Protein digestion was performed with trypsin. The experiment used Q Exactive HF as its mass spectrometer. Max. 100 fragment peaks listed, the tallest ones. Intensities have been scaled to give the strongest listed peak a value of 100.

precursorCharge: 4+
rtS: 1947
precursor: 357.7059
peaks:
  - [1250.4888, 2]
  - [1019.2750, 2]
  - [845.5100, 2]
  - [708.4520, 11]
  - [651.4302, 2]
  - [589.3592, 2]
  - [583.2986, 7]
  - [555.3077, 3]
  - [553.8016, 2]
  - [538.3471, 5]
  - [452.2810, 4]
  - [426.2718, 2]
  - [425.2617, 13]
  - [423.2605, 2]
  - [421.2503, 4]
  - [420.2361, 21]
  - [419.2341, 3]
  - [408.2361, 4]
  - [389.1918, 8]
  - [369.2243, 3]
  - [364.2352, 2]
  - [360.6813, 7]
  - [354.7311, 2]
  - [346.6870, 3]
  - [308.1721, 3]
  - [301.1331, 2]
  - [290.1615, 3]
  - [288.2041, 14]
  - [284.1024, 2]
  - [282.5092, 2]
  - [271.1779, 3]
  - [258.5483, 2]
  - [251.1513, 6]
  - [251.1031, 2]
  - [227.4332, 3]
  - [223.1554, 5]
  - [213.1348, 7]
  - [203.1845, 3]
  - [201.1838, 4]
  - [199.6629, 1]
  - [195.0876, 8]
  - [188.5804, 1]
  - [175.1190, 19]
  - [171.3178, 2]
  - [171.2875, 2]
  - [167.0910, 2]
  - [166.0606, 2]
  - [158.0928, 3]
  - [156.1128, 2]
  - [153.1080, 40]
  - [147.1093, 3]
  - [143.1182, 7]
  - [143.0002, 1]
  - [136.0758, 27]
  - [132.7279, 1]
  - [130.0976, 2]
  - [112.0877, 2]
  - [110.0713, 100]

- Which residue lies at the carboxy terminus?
  Arginine, written R.

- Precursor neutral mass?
  The m/z less the proton mass (1.00728), all multiplied by 4, is 1426.794 Da.

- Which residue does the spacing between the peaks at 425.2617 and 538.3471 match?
  The gap amounts to 113.0854; the matching residue is leucine or isoleucine (L/I) at residue mass 113.0841.

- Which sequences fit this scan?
  [iTRAQ8plex]-DYHGLIHIR - secure, 99%

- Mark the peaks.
  imm H: 110.07
imm R-NH3: 112.09
imm Y: 136.08
y1-NH3: 158.09
internal-HG-CO: 167.09
y1: 175.12
internal-HG: 195.09
y3(2+): 213.13
internal-IH-CO: 223.16
internal-IH: 251.15
y2-NH3: 271.18
y7(3+): 282.51
y2: 288.20
internal-HGL: 308.17
y6(2+): 354.73
b3(2+): 360.68
internal-LIH: 364.24
b4(2+): 389.19
y3-NH3: 408.24
b1: 420.24
y7(2+): 423.26
y3: 425.26
y4: 538.35
a2: 555.31
b2: 583.30
y5: 651.43
y6: 708.45
y7: 845.51

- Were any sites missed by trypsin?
  Zero missed sites.

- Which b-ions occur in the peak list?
  b1, b2, b3 and b4.